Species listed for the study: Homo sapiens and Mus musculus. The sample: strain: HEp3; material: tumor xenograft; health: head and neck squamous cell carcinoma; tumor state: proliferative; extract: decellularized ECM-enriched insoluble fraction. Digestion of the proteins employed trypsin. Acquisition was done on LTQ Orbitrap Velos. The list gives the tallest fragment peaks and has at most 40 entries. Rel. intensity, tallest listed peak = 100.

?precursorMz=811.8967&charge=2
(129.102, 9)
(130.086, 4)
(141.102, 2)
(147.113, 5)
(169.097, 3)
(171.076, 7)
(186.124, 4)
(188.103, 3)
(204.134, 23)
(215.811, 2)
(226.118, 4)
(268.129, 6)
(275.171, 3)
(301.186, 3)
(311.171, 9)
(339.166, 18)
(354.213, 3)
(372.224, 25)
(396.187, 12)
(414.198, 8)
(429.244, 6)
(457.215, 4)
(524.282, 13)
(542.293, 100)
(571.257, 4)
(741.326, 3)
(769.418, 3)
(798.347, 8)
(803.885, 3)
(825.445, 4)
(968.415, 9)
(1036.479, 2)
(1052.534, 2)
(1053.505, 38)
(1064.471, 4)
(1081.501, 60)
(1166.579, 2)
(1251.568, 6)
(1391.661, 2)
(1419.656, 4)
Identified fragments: y1-H2O (129.10); y1-NH3 (130.09); int(PA-CO) (141.10); y1 (147.11); int(PA) (169.10); int(GP[+15.9949]) (171.08); y2-H2O (186.12); y2 (204.13); int(GPA) (226.12); int(P[+15.9949]GP) (268.13); y3 (275.17); int(P[+15.9949]GPA) (339.17); y4-H2O (354.21); y4 (372.22); int(P[+15.9949]GPAG) (396.19); y5 (429.24); b4 (457.22); y6 (542.29); b6 (571.26); b8 (741.33); b9 (798.35); y9 (825.45); b11 (968.42); y12 (1052.53); a12 (1053.51); b12-NH3 (1064.47); b12 (1081.50); y14 (1166.58); b14 (1251.57); a16 (1391.66); b16 (1419.66)
Possible sequences:
1) NGERGGP[+15.9949]GGP[+15.9949]GLP[+15.9949]GPAGK: 75%
Precursor neutral mass: 1621.779 Da